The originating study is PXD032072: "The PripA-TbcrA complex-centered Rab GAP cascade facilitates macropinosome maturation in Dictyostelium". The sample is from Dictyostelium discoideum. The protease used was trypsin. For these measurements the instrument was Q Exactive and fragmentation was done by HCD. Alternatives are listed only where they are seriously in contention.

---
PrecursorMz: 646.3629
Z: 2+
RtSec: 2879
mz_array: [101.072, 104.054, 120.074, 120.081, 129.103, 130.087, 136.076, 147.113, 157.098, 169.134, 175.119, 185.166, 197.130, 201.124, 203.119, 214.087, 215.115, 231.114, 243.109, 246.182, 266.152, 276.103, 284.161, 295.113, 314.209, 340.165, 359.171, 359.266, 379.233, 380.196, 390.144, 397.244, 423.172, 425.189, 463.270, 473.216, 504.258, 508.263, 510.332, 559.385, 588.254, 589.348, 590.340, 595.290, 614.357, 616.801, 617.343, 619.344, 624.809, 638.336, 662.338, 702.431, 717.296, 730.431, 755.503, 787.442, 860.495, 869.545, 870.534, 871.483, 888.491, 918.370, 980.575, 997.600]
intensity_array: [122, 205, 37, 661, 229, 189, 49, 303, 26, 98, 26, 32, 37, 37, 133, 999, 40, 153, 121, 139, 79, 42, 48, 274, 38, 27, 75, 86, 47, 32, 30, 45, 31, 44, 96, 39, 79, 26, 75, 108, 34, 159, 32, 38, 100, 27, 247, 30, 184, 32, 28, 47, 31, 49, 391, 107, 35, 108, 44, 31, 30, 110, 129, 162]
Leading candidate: FM[Oxidation]QNPVSILVK (confident, 99%)
Modifications: oxidation on M2
Theoretical neutral mass: 1290.7006 Da
Bond coverage: 7 of 10
Protein's organism: Dictyostelium discoideum
Observed mass: 1290.711 Da
Ion assignments:
101.072 → Imm-Q
104.054 → Imm-M
120.081 → Imm-F
129.103 → y1-H2O
130.087 → y1-NH3
147.113 → y1
231.114 → b2-CH4SO
246.182 → y2
266.152 → int. PVS-H2O
284.161 → int. PVS
295.113 → b2
314.209 → int. SIL
340.165 → int. QNP
359.171 → b3-CH4SO
359.266 → y3
390.144 → int. M[Oxidation]QN
397.244 → int. PVSI
423.172 → b3
473.216 → b4-CH4SO
510.332 → int. PVSIL
559.385 → y5
614.357 → precursor-CH4SO(2+)
755.503 → y7
869.545 → y8
980.575 → y9-NH3
997.600 → y9